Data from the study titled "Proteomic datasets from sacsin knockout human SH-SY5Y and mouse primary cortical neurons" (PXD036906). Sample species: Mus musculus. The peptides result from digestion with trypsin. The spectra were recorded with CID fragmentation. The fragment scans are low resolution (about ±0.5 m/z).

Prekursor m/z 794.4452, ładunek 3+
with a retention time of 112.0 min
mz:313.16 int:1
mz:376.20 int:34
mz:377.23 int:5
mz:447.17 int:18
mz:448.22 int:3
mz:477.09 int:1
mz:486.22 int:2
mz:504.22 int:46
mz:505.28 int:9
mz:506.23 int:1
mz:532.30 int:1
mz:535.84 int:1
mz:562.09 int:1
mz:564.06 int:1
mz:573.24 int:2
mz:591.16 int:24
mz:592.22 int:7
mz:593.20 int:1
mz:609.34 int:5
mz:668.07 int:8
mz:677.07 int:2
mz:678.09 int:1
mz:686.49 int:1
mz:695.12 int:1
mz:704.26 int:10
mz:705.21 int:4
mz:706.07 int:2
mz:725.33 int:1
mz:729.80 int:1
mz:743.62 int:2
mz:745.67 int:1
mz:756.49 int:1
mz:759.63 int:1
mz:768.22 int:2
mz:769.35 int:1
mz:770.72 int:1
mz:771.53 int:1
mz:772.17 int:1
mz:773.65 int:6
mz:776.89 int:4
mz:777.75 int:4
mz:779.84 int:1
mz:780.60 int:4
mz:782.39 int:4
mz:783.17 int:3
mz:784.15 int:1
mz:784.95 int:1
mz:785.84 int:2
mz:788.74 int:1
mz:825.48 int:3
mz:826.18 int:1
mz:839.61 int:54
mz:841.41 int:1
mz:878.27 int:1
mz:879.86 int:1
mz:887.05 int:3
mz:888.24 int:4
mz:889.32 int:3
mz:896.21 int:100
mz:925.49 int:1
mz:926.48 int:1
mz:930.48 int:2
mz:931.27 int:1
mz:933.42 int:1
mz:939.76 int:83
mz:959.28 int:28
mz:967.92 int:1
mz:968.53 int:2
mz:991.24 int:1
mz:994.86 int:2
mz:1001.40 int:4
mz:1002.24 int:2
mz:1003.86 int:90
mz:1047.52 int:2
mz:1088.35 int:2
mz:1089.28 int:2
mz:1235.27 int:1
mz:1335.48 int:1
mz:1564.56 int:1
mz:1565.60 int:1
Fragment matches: 376.20 -> y1, 377.23 -> y1 13C, 447.17 -> y2, 448.22 -> y2 13C, 486.22 -> y3-H2O, 504.22 -> y3, 505.28 -> y3 13C, 573.24 -> y4-H2O, 591.16 -> y4, 592.22 -> y4 13C, 609.34 -> b9-H2O^2, 668.07 -> b10^2, 704.26 -> y5, 705.21 -> y5 13C, 773.65 -> b12-H2O^2, 839.61 -> b13^2, 887.05 -> b14-H2O^2, 888.24 -> b6, 889.32 -> b6 13C, 896.21 -> b14^2, 930.48 -> b15-H2O^2, 939.76 -> b15^2, 959.28 -> b16-H2O^2 or b16-NH3^2, 1001.40 -> b7, 1002.24 -> b7 13C, 1003.86 -> b17^2
Sequence: (tmt)-VETETVLSFVDDIISGAK(tmt) (0.99)
Formula: C101[13C]8H179N21[15N]2O35
Calculated mass: 2380.3143 Da
Bonds covered: 8 of 17
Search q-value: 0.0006